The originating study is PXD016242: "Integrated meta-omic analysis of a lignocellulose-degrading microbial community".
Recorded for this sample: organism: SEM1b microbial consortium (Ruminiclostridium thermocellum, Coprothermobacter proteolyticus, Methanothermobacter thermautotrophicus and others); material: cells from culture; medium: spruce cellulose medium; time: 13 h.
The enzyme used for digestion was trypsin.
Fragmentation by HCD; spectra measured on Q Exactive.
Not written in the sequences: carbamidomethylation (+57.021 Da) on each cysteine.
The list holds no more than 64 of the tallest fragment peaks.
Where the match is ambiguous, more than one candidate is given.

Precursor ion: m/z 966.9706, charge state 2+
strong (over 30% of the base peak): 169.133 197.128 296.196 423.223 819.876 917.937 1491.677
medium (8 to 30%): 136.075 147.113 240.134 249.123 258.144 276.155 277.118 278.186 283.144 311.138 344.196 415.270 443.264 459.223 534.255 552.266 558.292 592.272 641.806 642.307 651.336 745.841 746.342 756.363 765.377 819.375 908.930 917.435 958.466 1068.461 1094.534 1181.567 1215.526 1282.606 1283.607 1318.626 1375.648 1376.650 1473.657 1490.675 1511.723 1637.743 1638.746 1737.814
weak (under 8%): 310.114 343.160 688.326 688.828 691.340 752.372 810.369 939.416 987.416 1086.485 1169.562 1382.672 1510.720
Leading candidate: VPVFN(+0.98)GHSESINVEFEK
ID confidence: almost certain, 99%
Alternative assignments: nothing close
Mods: deamidation on N5; Chemical formula: C87H129N21O29; Intensity explained: 87%; Bonds covered: 14 of 16; Source protein: Aspartate-semialdehyde dehydrogenase (asd, A3DE16); Measured neutral mass: 1931.927 Da
Annotation:
147.11 y(1)
169.13 a(2)
197.13 b(2)
249.12 int. EF-CO
258.14 y(2)-H2O
276.16 y(2)
277.12 int. EF
278.19 b(3)-H2O
296.20 b(3)
310.11 int. N(+0.98)GH
343.16 int. NVE
344.20 int. PVF
415.27 a(4)
423.22 y(3)
443.26 b(4)
459.22 int. PVFN(+0.98)
534.26 y(4)-H2O
552.27 y(4)
558.29 b(5)
641.81 b(12)^2
642.31 b(12)^2 isotope
651.34 y(5)
688.33 y(12)^2
688.83 y(12)^2 isotope
691.34 b(13)^2
745.84 y(13)^2
746.34 y(13)^2 isotope
752.37 b(7)
765.38 y(6)
810.37 y(14)-H2O^2
819.38 y(14)^2
819.88 y(14)^2 isotope
908.93 y(16)-NH3^2
917.44 y(16)^2
917.94 y(16)^2 isotope
1094.53 y(9)
1181.57 y(10)
1282.61 b(12)
1283.61 b(12) isotope
1318.63 y(11)
1375.65 y(12)
1376.65 y(12) isotope
1473.66 y(13)-NH3
1490.68 y(13)
1491.68 y(13) isotope
1510.72 b(14)
1511.72 b(14) isotope
1637.74 y(14)
1638.75 y(14) isotope